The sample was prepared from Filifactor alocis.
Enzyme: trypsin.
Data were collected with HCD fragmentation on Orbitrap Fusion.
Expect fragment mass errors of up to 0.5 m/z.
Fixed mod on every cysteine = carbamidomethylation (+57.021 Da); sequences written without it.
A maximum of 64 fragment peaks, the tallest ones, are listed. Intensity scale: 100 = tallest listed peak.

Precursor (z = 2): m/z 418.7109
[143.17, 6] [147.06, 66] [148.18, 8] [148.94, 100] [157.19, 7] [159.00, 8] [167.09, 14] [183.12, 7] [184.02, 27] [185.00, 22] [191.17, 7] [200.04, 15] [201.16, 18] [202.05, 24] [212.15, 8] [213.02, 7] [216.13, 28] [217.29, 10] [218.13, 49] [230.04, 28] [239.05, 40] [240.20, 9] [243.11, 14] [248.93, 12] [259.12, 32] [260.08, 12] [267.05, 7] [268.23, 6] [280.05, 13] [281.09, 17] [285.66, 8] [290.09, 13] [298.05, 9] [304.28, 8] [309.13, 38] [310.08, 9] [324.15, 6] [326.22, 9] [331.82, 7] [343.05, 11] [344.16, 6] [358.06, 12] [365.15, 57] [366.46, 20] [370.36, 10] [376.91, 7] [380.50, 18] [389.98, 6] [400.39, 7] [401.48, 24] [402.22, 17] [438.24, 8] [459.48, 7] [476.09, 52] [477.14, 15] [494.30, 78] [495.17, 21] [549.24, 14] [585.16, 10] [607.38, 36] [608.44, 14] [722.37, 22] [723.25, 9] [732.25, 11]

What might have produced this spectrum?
{"NDLEFAK": 0.99}

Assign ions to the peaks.
147.06 is y1, 218.13 is y2, 365.15 is y3, 494.30 is y4, 607.38 is y5, 304.28 is y5^2, 722.37 is y6, 230.04 is b2, 343.05 is b3, 201.16 is y2-NH3, 202.05 is a2, 495.17 is y4 13C, 608.44 is y5 13C, 723.25 is y6 13C

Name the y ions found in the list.
y1, y2, y3, y4, y5 and y6.